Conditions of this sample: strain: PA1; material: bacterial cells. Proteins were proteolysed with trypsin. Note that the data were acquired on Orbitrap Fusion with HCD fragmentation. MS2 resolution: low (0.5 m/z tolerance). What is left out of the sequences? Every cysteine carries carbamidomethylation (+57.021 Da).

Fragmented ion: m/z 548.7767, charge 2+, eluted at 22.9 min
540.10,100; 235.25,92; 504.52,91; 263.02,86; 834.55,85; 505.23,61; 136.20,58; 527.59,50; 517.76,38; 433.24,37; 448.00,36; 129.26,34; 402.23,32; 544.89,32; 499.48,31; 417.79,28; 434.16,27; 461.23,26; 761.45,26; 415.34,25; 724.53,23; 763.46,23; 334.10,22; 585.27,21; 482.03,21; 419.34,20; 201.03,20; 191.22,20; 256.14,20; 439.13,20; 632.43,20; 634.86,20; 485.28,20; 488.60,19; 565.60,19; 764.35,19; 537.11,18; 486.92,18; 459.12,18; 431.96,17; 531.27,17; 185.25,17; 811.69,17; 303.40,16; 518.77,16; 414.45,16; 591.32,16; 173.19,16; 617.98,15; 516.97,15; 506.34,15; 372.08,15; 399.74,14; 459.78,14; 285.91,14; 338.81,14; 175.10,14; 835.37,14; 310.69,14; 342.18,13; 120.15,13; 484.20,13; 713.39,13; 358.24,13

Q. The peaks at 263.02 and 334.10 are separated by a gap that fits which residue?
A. A residue mass of 71.04, that of alanine (A), matches the observed gap of 71.08.

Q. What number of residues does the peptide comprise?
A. It contains 9 residues.

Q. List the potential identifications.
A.
  VYAMDDVRK (confidence 0.99)

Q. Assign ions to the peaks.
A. 540.10 precursor-H2O++, 235.25 a2, 263.02 b2, 834.55 y7, 136.20 imm Y, 129.26 y1-H2O, 402.23 y3, 499.48 y8++, 417.79 y7++, 763.46 y6, 334.10 b3, 632.43 y5, 303.40 y2, 835.37 y7 isotope

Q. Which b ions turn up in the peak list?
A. b2 and b3.

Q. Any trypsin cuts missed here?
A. The count is 1, after R8.

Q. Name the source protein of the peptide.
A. Formate dehydrogenase alpha subunit (Tat pathway signal) (fdh3A, A0A1P8QL43), residues 311 to 319 (shared; other genes: 1).